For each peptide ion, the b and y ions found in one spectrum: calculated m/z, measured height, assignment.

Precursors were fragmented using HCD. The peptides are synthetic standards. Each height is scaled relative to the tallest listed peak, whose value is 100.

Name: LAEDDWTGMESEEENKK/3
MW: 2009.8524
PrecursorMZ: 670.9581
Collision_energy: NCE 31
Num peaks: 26
147.113 100 y1
185.128 92 b2
275.208 7 y2
314.171 6 b3
324.172 3 y5^2+
389.251 17 y3
429.198 6 b4
432.209 13 y7^2+
518.293 12 y4
562.250 4 y9^2+
590.761 6 y10^2+
641.285 30 y11^2+
734.325 11 y12^2+
776.378 16 y6
791.838 7 y13^2+
849.352 16 y14^2+
863.411 41 y7
913.873 11 y15^2+
932.881 3 b16^2+
949.391 29 y16^2+
992.453 25 y8
1123.494 3 y9
1148.456 2 b10
1180.515 41 y10
1281.563 21 y11
1467.642 4 y12

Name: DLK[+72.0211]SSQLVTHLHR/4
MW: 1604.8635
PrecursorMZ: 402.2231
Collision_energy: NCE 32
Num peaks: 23
175.119 100 y1
213.135 3 y3^2+
229.118 9 b2
254.817 2 y6^3+
281.664 17 y4^2+
312.178 22 y2
332.188 34 y5^2+
366.182 2 b6^2+
381.722 28 y6^2+
425.262 13 y3
429.234 26 b3
438.264 24 y7^2+
459.925 4 y11^3+
472.258 3 b8^2+
502.293 4 y8^2+
516.266 7 b4
522.782 2 b9^2+
545.809 4 y9^2+
562.321 16 y4
589.325 5 y10^2+
591.312 3 b10^2+
663.369 12 y5
762.437 2 y6

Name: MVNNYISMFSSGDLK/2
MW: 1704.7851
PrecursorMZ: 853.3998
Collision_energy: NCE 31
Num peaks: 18
147.113 49 y1
231.116 48 b2
260.197 30 y2
345.159 19 b3
432.245 14 y4
459.202 5 b4
486.229 3 y9^2+
519.277 20 y5
606.309 35 y6
622.265 41 b5
753.378 28 y7
884.418 34 y8
953.422 13 b8
971.450 100 y9
1084.534 57 y10
1247.598 6 y11
1361.641 5 y12
1475.683 9 y13

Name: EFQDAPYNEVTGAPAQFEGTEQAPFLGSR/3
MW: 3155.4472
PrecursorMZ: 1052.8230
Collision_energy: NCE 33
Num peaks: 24
175.119 29 y1
262.151 5 y2
277.118 7 b2
319.172 30 y3
405.177 7 b3
432.257 13 y4
520.204 5 b4
591.241 10 b5
676.378 100 y6
747.415 43 y7
867.926 9 y16^2+
875.473 33 y8
903.444 3 y17^2+
965.400 4 b8
1004.516 27 y9
1094.443 7 b9
1105.564 20 y10
1162.585 66 y11
1291.628 42 y12
1438.696 34 y13
1440.675 4 y27^2+
1566.755 9 y14
1734.845 17 y16
1862.903 4 y18

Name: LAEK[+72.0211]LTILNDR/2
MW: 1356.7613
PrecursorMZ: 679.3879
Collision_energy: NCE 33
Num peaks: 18
175.119 20 y1
185.128 22 b2
290.146 3 y2
314.171 6 b3
404.189 15 y3
514.287 17 b4
517.273 35 y4
522.806 3 y8^2+
587.327 1 y9^2+
622.846 1 y10^2+
627.371 3 b5
630.357 28 y5
728.419 2 b6
731.405 100 y6
844.489 85 y7
1044.605 33 y8
1173.647 25 y9
1244.684 7 y10

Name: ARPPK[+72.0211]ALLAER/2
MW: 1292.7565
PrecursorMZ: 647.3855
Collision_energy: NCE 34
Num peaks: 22
175.119 52 y1
228.146 37 b2
304.162 5 y2
311.687 2 b5^2+
347.206 2 b6^2+
375.199 2 y3
403.748 3 b7^2+
460.290 3 b8^2+
485.290 8 y8^2+
533.816 55 y9^2+
601.367 3 y5
611.867 3 y10^2+
622.367 2 b5
672.404 5 y6
693.404 5 b6
806.488 10 b7
872.520 2 y7
919.572 9 b8
969.573 9 y8
990.609 8 b9
1066.625 100 y9
1119.652 26 b10